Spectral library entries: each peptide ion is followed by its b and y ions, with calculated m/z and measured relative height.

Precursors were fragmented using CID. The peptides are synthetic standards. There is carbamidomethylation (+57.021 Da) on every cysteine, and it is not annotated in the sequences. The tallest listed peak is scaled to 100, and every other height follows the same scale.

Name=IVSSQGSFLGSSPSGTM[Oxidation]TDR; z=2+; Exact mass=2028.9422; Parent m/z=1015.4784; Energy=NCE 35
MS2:
(391.194 2) = y3
(515.282 3) = b5
(538.229 4) = y4
(572.304 2) = b6
(639.277 3) = y5
(659.336 2) = b7
(686.314 1) = y13(2+)
(696.298 11) = y6
(783.330 4) = y7
(806.404 9) = b8
(822.370 5) = y16(2+)
(865.886 11) = y17(2+)
(880.383 91) = y8
(909.402 27) = y18(2+)
(919.488 24) = b9
(958.936 8) = y19(2+)
(967.415 45) = y9
(976.510 10) = b10
(1054.447 25) = y10
(1063.542 10) = b11
(1111.468 100) = y11
(1150.574 17) = b12
(1224.552 37) = y12
(1334.659 6) = b14
(1371.621 15) = y13
(1391.680 1) = b15
(1458.653 9) = y14
(1492.728 2) = b16
(1515.674 24) = y15
(1639.763 2) = b17
(1643.733 2) = y16
(1730.765 1) = y17
(1817.797 2) = y18
(1855.838 3) = b19

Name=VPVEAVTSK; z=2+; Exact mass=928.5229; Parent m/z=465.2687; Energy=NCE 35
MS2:
(197.128 6) = b2
(296.197 2) = b3
(335.193 2) = y3
(367.208 3) = y7(2+)
(415.735 100) = y8(2+)
(425.239 2) = b4
(434.261 2) = y4
(496.277 1) = b5
(505.298 5) = y5
(634.341 10) = y6
(733.409 16) = y7
(830.462 7) = y8

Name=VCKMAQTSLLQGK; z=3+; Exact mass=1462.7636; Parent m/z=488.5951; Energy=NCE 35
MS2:
(147.113 4) = y1
(204.134 8) = y2
(260.106 20) = b2
(279.684 4) = y5(2+)
(323.200 4) = y6(2+)
(332.193 10) = y3
(359.672 10) = b6(2+)
(373.724 10) = y7(2+)
(388.201 4) = b3
(410.196 16) = b7(2+)
(437.753 10) = y8(2+)
(445.277 67) = y4
(453.712 14) = b8(2+)
(473.272 10) = y9(2+)
(510.254 8) = b9(2+)
(519.242 6) = b4
(538.792 2) = y10(2+)
(558.361 43) = y5
(566.796 4) = b10(2+)
(590.279 12) = b5
(602.840 100) = y11(2+)
(630.826 12) = b11(2+)
(645.393 51) = y6
(659.336 8) = b12(2+)
(682.855 73) = y12(2+)
(718.337 10) = b6
(746.441 39) = y7
(819.385 4) = b7
(906.417 4) = b8

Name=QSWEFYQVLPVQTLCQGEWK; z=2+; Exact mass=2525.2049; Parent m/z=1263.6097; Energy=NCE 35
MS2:
(519.256 2) = y4
(678.288 2) = b5
(807.345 5) = y6
(841.352 3) = b6
(920.429 3) = y7
(969.410 3) = b7
(1021.477 6) = y8
(1068.479 9) = b8
(1149.536 8) = y9
(1156.064 1) = y18(2+)
(1181.563 20) = b9
(1199.580 3) = y19(2+)
(1248.604 1) = y10
(1345.657 100) = y11
(1377.684 2) = b11
(1458.741 40) = y12
(1505.742 1) = b12
(1557.809 9) = y13
(1685.868 6) = y14
(1848.931 3) = y15
(1996.000 2) = y16

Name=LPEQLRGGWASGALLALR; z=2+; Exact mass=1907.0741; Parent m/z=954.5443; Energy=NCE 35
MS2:
(288.203 1) = y2
(340.187 1) = b3
(359.240 4) = y3
(468.245 6) = b4
(472.324 5) = y4
(519.280 3) = b9(2+)
(529.311 10) = y10(2+)
(554.799 3) = b10(2+)
(581.329 4) = b5
(585.408 4) = y5
(586.333 2) = y12(2+)
(598.315 5) = b11(2+)
(626.825 2) = b12(2+)
(656.445 6) = y6
(662.344 15) = b13(2+)
(664.383 4) = y13(2+)
(713.467 11) = y7
(718.886 9) = b14(2+)
(720.925 11) = y14(2+)
(737.430 17) = b6
(784.955 100) = y15(2+)
(794.452 4) = b7
(800.499 15) = y8
(810.946 6) = b16(2+)
(849.476 28) = y16(2+)
(851.473 6) = b8
(867.489 3) = b17(2+)
(871.536 18) = y9
(898.002 13) = y17(2+)
(1037.553 9) = b9
(1057.615 9) = y10
(1108.590 6) = b10
(1114.637 12) = y11
(1171.658 68) = y12
(1195.622 5) = b11
(1252.643 4) = b12
(1323.680 9) = b13
(1327.759 2) = y13
(1436.765 11) = b14
(1549.849 7) = b15
(1620.886 7) = b16
(1733.970 20) = b17

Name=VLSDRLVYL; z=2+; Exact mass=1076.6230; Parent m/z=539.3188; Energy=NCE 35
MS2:
(213.160 9) = b2
(295.165 67) = y2
(392.240 2) = b7(2+)
(394.234 3) = y3
(473.771 42) = b8(2+)
(489.785 2) = y8(2+)
(507.318 2) = y4
(571.320 3) = b5
(663.419 1) = y5
(684.404 8) = b6
(778.446 2) = y6
(783.472 100) = b7
(865.478 42) = y7
(946.536 18) = b8
(978.562 1) = y8

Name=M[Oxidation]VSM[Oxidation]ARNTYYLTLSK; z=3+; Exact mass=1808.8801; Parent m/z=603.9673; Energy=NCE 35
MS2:
(234.145 1) = y2
(247.111 6) = b2
(354.662 1) = b6(2+)
(362.716 1) = y6(2+)
(444.247 1) = y7(2+)
(448.277 6) = y4
(462.207 6) = b8(2+)
(481.179 1) = b4
(494.771 1) = y8(2+)
(543.739 6) = b9(2+)
(552.216 2) = b5
(561.361 14) = y5
(625.271 3) = b10(2+)
(629.843 3) = y10(2+)
(665.362 2) = y11(2+)
(681.813 1) = b11(2+)
(724.424 24) = y6
(732.336 1) = b12(2+)
(738.879 8) = y12(2+)
(782.395 100) = y13(2+)
(832.395 12) = b14(2+)
(887.487 6) = y7
(1102.578 1) = y9

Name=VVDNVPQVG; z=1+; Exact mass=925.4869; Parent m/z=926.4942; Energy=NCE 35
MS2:
(400.219 97) = y4
(428.214 5) = b4
(499.287 5) = y5
(527.282 16) = b5
(613.330 1) = y6
(624.335 2) = b6
(728.357 7) = y7
(752.394 17) = b7
(827.426 36) = y8
(851.462 100) = b8

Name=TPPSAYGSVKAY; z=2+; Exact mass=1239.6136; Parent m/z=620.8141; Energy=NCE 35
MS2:
(182.081 2) = y1
(199.108 9) = b2
(253.118 8) = y2
(296.160 2) = b3
(381.213 10) = y3
(383.193 2) = b4
(454.230 9) = b5
(480.282 7) = y4
(494.759 2) = b10(2+)
(521.764 100) = y10(2+)
(530.277 53) = b11(2+)
(567.314 15) = y5
(570.290 82) = y11(2+)
(624.335 2) = y6
(674.314 3) = b7
(761.346 4) = b8
(787.398 22) = y7
(858.436 9) = y8
(860.415 25) = b9
(945.468 10) = y9
(988.510 18) = b10
(1042.520 90) = y10
(1059.547 5) = b11

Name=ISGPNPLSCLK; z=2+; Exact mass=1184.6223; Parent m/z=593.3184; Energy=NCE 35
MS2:
(201.123 3) = b2
(260.197 2) = y2
(416.223 1) = y7(2+)
(420.228 5) = y3
(464.750 20) = y8(2+)
(469.241 7) = b5
(493.260 100) = y9(2+)
(507.260 14) = y4
(536.776 41) = y10(2+)
(566.293 2) = b6
(620.344 2) = y5
(679.377 5) = b7
(717.396 41) = y6
(831.439 5) = y7
(926.440 2) = b9
(928.492 9) = y8
(985.514 20) = y9
(1039.524 6) = b10
(1072.546 7) = y10